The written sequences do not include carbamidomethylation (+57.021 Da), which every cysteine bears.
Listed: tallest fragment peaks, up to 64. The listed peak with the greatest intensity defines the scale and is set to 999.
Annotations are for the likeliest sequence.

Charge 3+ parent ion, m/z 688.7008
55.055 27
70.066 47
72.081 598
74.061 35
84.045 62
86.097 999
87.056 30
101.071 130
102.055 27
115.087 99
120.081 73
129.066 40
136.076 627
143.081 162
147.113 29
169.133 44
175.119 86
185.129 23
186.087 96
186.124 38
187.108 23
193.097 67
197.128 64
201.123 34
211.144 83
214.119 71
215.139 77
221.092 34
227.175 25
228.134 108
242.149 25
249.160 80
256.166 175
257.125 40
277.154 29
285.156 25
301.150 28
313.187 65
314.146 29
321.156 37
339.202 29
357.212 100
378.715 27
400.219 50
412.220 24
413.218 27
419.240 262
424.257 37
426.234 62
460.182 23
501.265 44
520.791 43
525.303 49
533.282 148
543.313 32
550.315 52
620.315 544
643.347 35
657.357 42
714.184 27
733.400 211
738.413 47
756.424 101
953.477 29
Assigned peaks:
- 86.097: immonium L/I
- 136.076: immonium Y
- 72.081: immonium V
- 620.315: y5
- 419.240: y3
- 733.400: y6
- 256.166: b3
- 143.081: b2
- 533.282: y4
- 101.071: immonium Q
- 228.134: int(VQ)
- 756.424: b8
- 357.212: b4
- 115.087: a2
- 186.087: int(QG)
- 175.119: y1
- 249.160: int(YI-CO)
- 215.139: int(LT)
- 120.081: immonium F
- 214.119: int(VN)
- 193.097: int(GY-CO)
- 313.187: int(VNV)
- 197.128: int(LT-H2O)
- 84.045: immonium Q-NH3
- 426.234: b5-H2O
- 400.219: int(SVNV)
- 525.303: b6-H2O
- 738.413: b8-H2O
- 70.066: immonium P
- 657.357: b7
- 129.066: int(GA)
- 257.125: int(QGA)
- 186.124: int(VN-CO)
- 74.061: immonium T
- 221.092: int(GY)
- 201.123: int(IS)
- 543.313: b6
- 87.056: immonium N
- 339.202: b4-H2O
- 277.154: int(YI)
- 953.477: y8
- 314.146: int(QGAG)
- 301.150: int(SVN)
- 285.156: int(VQG)
- 412.220: int(ISNP)
- 185.129: int(AL)
- 187.108: int(SV)
Candidate: AALTSVNVVQGAGYISNPFR (confidence 99%)
PTMs: none
Elemental formula: C92H146N26O28
Monoisotopic mass: 2063.0800 Da
Matched intensity: 91%
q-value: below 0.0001
Protein: Fatty acid synthase subunit beta, fungi type (CNAG_02099, J9VVH4)
Organism: Cryptococcus neoformans
Precursor neutral mass: 2063.081 Da

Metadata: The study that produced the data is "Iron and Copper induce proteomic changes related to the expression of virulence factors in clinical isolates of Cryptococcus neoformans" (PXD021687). Sample origin: Cryptococcus neoformans VNI. The proteins underwent trypsin digestion. Instrument | Q Exactive HF.